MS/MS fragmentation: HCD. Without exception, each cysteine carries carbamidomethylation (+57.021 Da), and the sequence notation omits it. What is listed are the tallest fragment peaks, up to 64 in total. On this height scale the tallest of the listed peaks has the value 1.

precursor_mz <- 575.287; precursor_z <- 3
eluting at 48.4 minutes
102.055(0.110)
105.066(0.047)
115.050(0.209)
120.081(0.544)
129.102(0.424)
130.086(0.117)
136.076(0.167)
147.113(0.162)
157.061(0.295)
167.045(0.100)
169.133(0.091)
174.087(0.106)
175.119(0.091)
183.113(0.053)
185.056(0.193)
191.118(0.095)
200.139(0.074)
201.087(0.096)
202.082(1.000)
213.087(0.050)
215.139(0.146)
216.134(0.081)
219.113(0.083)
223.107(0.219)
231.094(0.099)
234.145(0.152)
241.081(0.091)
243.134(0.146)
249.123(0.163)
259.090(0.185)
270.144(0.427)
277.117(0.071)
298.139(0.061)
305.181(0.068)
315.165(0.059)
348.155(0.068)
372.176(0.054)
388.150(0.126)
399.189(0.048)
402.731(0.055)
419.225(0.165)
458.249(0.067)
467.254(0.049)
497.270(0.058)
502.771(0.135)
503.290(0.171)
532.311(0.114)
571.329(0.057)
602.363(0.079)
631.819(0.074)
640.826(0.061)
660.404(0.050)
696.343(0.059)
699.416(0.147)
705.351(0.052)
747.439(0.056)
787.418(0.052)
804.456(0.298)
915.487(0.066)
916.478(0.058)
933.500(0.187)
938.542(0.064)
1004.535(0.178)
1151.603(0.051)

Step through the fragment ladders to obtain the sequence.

A neutral mass of 1722.839 Da follows from the precursor at m/z 575.287 with charge 3+.

y series, read from the C-terminus, beginning at water plus a proton (19.018):
y1 147.113: +128.095 = K
y2 234.145: +87.032 = S
y3 305.181: +71.036 = A
y4 419.225: +114.044 = N
y5 532.311: +113.086 = L/I
y6 660.404: +128.093 = K
y7 747.439: +87.035 = S
y8 804.456: +57.017 = G
y9 933.500: +129.044 = E
y10 1004.535: +71.035 = A
y11 1151.603: +147.068 = F
From the last y ion up to MH+: 572.24 = a stretch of undetermined residues

b ions, from the N-terminus, starting at a proton (1.007):
b2 202.082: +201.075 = a mass that would fit N + S
b3 315.165: +113.083 = L/I

Given the precursor mass, the b ion at 315.165 and the y ion at 1151.603 break bonds that are 258.09 apart: a gap consistent with E + E

Reading, N- to C-terminus: [201.075]L[258.09]FAEGSKLNASK (unresolved stretches are given as masses). Each L may be isoleucine.

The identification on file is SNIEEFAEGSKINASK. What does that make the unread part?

201.075 Da is SN, whose residues add up to 201.075.
258.09 Da is EE, whose residues add up to 258.085.
Whole peptide: calculated 1722.842 Da, measured 1722.839.

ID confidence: near certain
Interpreted peaks: Imm-E = 102.055, Imm-F = 120.081, y1-18 = 129.102, y1-17 = 130.086, y1 = 147.113, a2 = 174.087, b2-17 = 185.056, int(FA-28) = 191.118, int(AE) = 201.087, b2 = 202.082, int(IE-28) = 215.139, y2-18 = 216.134, int(FA) = 219.113, y2 = 234.145, int(EE-18) = 241.081, int(IE) = 243.134, int(EF-28) = 249.123, int(EE) = 259.090, int(EF) = 277.117, b3-17 = 298.139, y3 = 305.181, b3 = 315.165, int(EFA) = 348.155, int(IEE) = 372.176, y8^2 = 402.731, y4 = 419.225, y9-18^2 = 458.249, y9^2 = 467.254, y10^2 = 502.771, y5 = 532.311, y12-18^2 = 631.819, y12^2 = 640.826, y6 = 660.404, y13-18^2 = 696.343, y13^2 = 705.351, y7 = 747.439, y8 = 804.456, y9-18 = 915.487, y9-17 = 916.478, y9 = 933.500, y10 = 1004.535, y11 = 1151.603